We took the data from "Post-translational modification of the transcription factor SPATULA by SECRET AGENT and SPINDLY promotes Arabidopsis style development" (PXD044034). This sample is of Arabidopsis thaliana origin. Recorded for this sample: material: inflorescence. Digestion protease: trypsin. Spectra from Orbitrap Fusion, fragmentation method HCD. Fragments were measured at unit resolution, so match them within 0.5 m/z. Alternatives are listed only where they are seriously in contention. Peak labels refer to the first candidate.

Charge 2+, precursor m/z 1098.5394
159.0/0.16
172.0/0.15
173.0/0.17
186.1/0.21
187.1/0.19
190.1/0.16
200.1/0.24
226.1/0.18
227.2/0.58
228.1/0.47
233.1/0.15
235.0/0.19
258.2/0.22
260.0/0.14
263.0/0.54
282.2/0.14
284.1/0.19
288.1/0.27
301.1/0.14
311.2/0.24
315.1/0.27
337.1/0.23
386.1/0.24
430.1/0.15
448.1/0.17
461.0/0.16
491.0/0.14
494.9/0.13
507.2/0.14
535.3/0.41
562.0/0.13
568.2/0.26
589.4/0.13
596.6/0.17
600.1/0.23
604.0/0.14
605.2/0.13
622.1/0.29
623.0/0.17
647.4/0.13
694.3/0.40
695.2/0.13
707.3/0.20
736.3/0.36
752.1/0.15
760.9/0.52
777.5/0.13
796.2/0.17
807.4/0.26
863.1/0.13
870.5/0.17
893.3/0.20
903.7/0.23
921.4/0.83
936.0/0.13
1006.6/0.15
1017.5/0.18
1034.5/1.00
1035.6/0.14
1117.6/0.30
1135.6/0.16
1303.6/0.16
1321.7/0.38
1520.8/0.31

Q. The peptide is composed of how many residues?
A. The peptide has 21 residues.

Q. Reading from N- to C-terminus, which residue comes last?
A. Proline, P.

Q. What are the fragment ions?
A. [(301.1, "y3"), (535.3, "b5"), (736.3, "b7"), (807.4, "b8"), (921.4, "b9"), (1034.5, "b10"), (1135.6, "b11"), (1321.7, "b13"), (1520.8, "b15"), (760.9, "b15(2+)"), (226.1, "y2-H2O"), (284.1, "y3-NH3"), (1017.5, "b10-NH3"), (1117.6, "b11-H2O"), (1303.6, "b13-H2O"), (200.1, "a2"), (507.2, "a5"), (893.3, "a9"), (1035.6, "b10 iso1")]

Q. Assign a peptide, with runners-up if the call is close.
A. LNIGHSNANITGEQALFDGQP
Confidence: almost certain

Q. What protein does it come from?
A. Transcription factor SPATULA (SPT, Q9FUA4), residues 346 to 366; number of other genes with the same peptide: 3.

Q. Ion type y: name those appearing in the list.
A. y3.

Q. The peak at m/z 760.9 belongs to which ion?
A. m/z 760.9 represents b15(2+), namely the first 15 residues (LNIGHSNANITGEQA), charge 2+.